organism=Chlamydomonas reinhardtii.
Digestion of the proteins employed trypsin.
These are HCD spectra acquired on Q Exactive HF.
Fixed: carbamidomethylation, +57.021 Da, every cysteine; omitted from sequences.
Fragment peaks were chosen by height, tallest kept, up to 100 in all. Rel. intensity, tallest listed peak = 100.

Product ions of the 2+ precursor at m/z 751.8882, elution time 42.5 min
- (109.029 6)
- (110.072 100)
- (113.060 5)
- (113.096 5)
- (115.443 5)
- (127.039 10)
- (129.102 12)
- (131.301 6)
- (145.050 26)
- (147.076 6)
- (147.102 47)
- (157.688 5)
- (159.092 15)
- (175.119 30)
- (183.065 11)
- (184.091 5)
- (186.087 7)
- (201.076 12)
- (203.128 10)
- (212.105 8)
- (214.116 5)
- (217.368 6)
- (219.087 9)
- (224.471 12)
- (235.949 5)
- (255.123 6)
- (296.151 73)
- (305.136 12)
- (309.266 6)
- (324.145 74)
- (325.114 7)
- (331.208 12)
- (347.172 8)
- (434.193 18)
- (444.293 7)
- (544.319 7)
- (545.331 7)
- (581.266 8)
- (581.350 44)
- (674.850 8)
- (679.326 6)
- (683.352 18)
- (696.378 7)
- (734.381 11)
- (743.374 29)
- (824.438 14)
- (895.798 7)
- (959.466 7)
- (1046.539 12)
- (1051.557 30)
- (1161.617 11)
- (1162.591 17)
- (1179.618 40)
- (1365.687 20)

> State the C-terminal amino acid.
R, that is, arginine.

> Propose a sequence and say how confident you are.
HWQNLQDHIGVR (99%)

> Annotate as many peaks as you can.
- imm. H, 110.07
- imm. W, 159.09
- y1, 175.12
- a2, 296.15
- b2, 324.15
- y3, 331.21
- b3-H2O, 434.19
- y4, 444.29
- y5, 581.35
- y11-NH3^2, 674.85
- b5, 679.33
- y11^2, 683.35
- y6, 696.38
- precursor-NH3^2, 743.37
- y7, 824.44
- y9, 1051.56
- y10-H2O, 1161.62
- y10-NH3, 1162.59
- y10, 1179.62
- y11, 1365.69

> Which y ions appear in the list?
y1, y3, y4, y5, y6, y7, y9, y10 and y11.

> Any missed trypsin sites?
None present.